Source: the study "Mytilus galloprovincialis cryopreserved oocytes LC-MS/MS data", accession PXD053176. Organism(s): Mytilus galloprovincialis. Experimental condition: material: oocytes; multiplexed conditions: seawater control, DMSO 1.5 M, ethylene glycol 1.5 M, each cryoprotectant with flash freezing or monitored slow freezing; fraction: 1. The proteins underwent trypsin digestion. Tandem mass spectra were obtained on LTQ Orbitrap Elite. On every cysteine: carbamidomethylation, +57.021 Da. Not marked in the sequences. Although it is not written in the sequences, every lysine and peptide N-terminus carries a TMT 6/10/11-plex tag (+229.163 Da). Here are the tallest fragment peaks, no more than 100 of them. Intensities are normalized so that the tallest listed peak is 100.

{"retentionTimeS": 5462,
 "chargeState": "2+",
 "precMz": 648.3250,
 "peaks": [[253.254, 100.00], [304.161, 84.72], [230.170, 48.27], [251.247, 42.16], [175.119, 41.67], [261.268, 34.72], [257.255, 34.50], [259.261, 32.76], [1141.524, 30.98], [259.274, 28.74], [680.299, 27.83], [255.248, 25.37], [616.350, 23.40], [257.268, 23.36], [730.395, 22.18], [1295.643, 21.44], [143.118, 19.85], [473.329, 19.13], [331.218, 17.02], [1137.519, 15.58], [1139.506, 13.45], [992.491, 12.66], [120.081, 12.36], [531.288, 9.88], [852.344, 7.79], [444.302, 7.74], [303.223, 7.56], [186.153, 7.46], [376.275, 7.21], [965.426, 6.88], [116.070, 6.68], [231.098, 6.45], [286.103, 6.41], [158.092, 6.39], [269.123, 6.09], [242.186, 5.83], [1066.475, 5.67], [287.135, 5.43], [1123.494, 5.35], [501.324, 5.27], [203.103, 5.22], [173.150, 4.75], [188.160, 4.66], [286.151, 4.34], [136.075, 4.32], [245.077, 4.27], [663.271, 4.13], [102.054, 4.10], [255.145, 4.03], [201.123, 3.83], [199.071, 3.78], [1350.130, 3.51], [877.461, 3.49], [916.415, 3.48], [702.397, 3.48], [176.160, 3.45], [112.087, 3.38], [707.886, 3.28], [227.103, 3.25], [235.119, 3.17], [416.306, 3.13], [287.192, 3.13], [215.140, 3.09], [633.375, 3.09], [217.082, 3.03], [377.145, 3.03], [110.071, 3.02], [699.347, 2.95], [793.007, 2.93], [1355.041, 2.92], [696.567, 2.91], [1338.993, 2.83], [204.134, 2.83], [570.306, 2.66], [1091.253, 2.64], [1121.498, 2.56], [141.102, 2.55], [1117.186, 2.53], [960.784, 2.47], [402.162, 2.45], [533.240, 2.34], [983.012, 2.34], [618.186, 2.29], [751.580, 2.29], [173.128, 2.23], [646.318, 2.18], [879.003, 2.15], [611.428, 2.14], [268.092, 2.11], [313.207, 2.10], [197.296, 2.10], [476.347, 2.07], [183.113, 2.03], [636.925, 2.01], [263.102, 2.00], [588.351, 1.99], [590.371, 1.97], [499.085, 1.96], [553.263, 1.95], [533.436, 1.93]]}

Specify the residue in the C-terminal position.
Arginine, R.

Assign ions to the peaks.
304.161 y2
230.170 whole tag
175.119 y1
680.299 y5
616.350 b4
730.395 b5
1295.643 precursor
473.329 a3
331.218 b1
992.491 b7
120.081 Imm-F
852.344 y7
444.302 b2
303.223 a1
965.426 y8
158.092 y1-NH3
287.135 y2-NH3
501.324 b3
286.151 y2-H2O
663.271 y5-NH3
102.054 Imm-E
877.461 b6
702.397 a5
112.087 Imm-R-NH3
416.306 a2
377.145 internal-DNF
402.162 y3-NH3
588.351 a4

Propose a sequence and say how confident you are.
TLGDNFDER
Match confidence: 99%

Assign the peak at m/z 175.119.
Identity of m/z 175.119: y1 - the last residue (R), charge 1+.

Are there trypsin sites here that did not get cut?
No missed sites.